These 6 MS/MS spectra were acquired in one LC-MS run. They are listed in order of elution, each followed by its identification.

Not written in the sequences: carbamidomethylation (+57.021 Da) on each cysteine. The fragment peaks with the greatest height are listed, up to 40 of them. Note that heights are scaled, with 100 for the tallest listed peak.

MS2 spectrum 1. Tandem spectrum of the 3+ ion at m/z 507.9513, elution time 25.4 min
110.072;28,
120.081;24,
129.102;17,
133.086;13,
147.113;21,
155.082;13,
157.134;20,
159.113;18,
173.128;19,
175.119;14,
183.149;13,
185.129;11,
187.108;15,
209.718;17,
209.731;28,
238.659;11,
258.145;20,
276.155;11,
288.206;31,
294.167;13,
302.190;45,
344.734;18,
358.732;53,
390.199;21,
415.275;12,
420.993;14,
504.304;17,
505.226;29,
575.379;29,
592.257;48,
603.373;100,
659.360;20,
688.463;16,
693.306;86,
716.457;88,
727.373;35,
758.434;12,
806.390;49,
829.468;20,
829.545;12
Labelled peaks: y1 at 147.113; y2 at 276.155; y3 at 390.199; y4 at 505.226; y5 at 592.257; y6 at 693.306; y7 at 806.390; b2 at 294.167; b4 at 504.304; b5 at 603.373; b5^2 at 302.190; b6 at 716.457; b6^2 at 358.732; b7 at 829.545; b7^2 at 415.275; y1-H2O at 129.102; y2-H2O at 258.145; b3-H2O^2 at 187.108; a5 at 575.379; a6 at 688.463; Imm-H at 110.072
Best candidate: HRPLVIITSN[Deamidated]NEK (very likely); HRPLVIITSNN[Deamidated]EK (long shot)
The peaks do not settle the modification site.
PTMs: deamidation on N10 | Bond coverage: 10 of 12 | Order taken from the database: H1-R2, P3-L4

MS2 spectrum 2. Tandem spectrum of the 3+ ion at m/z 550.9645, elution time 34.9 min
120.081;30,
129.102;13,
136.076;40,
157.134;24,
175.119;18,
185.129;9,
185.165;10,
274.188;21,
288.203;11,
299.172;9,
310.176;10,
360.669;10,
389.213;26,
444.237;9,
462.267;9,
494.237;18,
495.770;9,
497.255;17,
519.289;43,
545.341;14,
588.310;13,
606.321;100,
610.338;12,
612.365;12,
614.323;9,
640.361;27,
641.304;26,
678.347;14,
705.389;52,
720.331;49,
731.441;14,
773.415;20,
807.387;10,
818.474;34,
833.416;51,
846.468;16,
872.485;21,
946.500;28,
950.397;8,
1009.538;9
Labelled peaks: y1 at 175.119; y4 at 462.267; y5 at 519.289; y6 at 606.321; y7 at 705.389; y8 at 818.474; b6 at 720.331; b6^2 at 360.669; b7 at 833.416; b8 at 946.500; y6-H2O at 588.310; internal-AI-CO at 157.134; internal-AI at 185.129
Best candidate: KW[Trp->Kynurenin]DSQAILVSGTVSR (very likely)
PTMs: oxidation to kynurenine on W2 | Bond coverage: 7 of 14 | Order taken from the database: K1-A6, T12-S14

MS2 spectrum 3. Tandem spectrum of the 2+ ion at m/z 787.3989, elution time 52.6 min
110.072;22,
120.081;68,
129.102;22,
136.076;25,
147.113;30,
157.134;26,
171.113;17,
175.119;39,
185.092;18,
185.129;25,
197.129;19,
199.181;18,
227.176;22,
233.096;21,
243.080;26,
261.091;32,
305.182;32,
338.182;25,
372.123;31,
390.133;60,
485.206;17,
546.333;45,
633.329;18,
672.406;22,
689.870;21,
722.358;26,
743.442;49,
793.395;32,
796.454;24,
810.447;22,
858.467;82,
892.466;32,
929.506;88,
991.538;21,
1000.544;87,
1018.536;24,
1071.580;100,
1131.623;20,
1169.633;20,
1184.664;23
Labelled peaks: y1 at 175.119; y6 at 672.406; y7 at 743.442; y8 at 858.467; y9 at 929.506; y10 at 1000.544; y11 at 1071.580; y12 at 1184.664; b2 at 261.091; b3 at 390.133; b2-H2O at 243.080; b3-H2O at 372.123; b4-H2O at 485.206; a2 at 233.096; internal-IA-CO at 157.134; internal-IA at 185.129
Best candidate: EMEIAAAN[Deamidated]ALAELAR (near certain)
PTMs: deamidation on N8 | Bond coverage: 9 of 14 | Order taken from the database: E1-M2, L10-A14

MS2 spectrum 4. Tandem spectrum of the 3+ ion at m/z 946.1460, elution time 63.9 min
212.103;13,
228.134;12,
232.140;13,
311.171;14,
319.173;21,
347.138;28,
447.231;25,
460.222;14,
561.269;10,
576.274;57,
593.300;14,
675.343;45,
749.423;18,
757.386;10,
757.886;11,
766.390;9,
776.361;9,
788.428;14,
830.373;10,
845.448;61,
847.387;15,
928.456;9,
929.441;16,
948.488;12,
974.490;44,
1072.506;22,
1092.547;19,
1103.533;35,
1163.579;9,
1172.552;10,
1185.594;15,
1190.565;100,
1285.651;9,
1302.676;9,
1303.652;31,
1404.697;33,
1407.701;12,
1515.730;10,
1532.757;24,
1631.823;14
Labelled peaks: y2 at 232.140; y3 at 319.173; y4 at 447.231; y5 at 576.274; y6 at 675.343; y7 at 788.428; y8 at 845.448; y9 at 974.490; y10 at 1103.533; y11 at 1190.565; y12 at 1303.652; y13 at 1404.697; y14 at 1532.757; y15 at 1631.823; b3 at 347.138; b4 at 460.222; b5 at 561.269; b7 at 776.361; b13 at 1302.676; y11-H2O at 1172.552; y14-NH3 at 1515.730; b8-NH3 at 830.373; b9-H2O at 928.456; b9-NH3 at 929.441; b11-H2O at 1072.506; b12-H2O at 1185.594; b13-NH3 at 1285.651; internal-VQ at 228.134
Best candidate: M[Oxidation]AQLTNTAVGSIVQTLSEEGLVEQSGR picked at isotope +2 (near certain)
PTMs: oxidation on M1 | Bond coverage: 18 of 26 | Order taken from the database: M1-Q3, N6-T7, A8-I12, G26-R27

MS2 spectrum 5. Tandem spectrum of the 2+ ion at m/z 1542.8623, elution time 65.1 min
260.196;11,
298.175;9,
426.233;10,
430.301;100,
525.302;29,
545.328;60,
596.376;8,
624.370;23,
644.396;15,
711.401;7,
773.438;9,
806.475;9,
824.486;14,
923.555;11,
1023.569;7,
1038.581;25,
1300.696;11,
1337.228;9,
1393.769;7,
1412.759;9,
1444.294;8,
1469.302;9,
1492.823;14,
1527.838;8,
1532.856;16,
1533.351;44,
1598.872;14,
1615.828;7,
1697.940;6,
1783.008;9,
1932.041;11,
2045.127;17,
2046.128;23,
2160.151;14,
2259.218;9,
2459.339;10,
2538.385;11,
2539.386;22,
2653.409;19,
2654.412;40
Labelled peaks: y2 at 260.196; y4 at 430.301; y5 at 545.328; y6 at 644.396; y7 at 773.438; y12 at 1300.696; y14 at 1527.838; y15 at 1598.872; y16 at 1697.940; y18 at 1932.041; y19 at 2045.127; y20 at 2160.151; y21 at 2259.218; y23 at 2459.339; b3 at 298.175; b5 at 525.302; b6 at 624.370; b7 at 711.401; b8 at 824.486; b9 at 923.555; b10 at 1038.581; b17 at 1783.008; b24 at 2538.385; b25 at 2653.409; y25-H2O at 2654.412; b8-H2O at 806.475; a6 at 596.376; p-H2O^2 at 1532.856; p-NH3^2 at 1533.351; internal-PTIN at 426.233; y19 isotope at 2046.128; b24 isotope at 2539.386
Best candidate: VPTINVSLVDLSFVAARPTTVEEVN[Deamidated]GILK picked at isotope +2 (very likely)
PTMs: deamidation on N25 | Bond coverage: 17 of 28 | Order taken from the database: V1-T3, I4-N5, S12-F13, A16-R17, P18-E22, G26-I27, L28-K29

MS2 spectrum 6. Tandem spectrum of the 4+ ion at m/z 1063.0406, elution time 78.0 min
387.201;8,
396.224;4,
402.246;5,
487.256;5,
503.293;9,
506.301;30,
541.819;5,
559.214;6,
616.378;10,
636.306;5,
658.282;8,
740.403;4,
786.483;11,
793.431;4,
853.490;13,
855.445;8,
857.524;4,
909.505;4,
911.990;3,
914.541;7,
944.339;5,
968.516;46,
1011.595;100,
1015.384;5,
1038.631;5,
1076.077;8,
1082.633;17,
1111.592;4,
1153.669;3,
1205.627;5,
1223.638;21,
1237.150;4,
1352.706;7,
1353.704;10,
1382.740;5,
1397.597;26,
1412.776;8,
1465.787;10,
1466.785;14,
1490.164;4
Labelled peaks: y4 at 402.246; y5 at 503.293; y6 at 616.378; y8 at 786.483; y9 at 857.524; y10 at 914.541; y11 at 1011.595; y11^2 at 506.301; y12 at 1082.633; y12^2 at 541.819; y13 at 1153.669; y15 at 1382.740; b6 at 740.403; b7 at 853.490; b8 at 968.516; b11 at 1223.638; b15^2 at 855.445; b16^2 at 911.990; b19^2 at 1076.077; b20^2 at 1111.592; b11-H2O at 1205.627; internal-PGAGI at 396.224; internal-PFLE at 487.256
Best candidate: DRVQQLLDPGTPFLELSQLAAYDMYDNAAPGAGIITGIGR picked at isotope +2 (very likely); DRVQQLLDPGTPFLELSQLAAYDMYDN[Deamidated]AAPGAGIITGIGR picked at isotope +1 (long shot)
Deamidation and a 13C precursor both add about 1 Da.
PTMs: none | Bond coverage: 18 of 39 | Order taken from the database: D1-L6, P9-T11, P12-E15, S17-L19, A21-Y25, D26-N27, G33-I34, G37-R40

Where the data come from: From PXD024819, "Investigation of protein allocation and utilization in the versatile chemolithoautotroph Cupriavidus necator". Sample: Cupriavidus necator H16. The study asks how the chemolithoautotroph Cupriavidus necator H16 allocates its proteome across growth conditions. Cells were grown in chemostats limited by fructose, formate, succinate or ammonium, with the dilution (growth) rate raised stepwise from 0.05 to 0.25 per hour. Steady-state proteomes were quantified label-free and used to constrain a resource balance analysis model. Sample conditions: strain: H16 (DSM 428); genome: GCA_000009285.2; material: whole cells; setting: chemostat steady state; medium: minimal medium, ammonium limitation (fructose carbon source); dilution rate: 0.25 per hour. The proteins had been digested by trypsin. Precursors were fragmented using HCD; instrument: Q Exactive HF.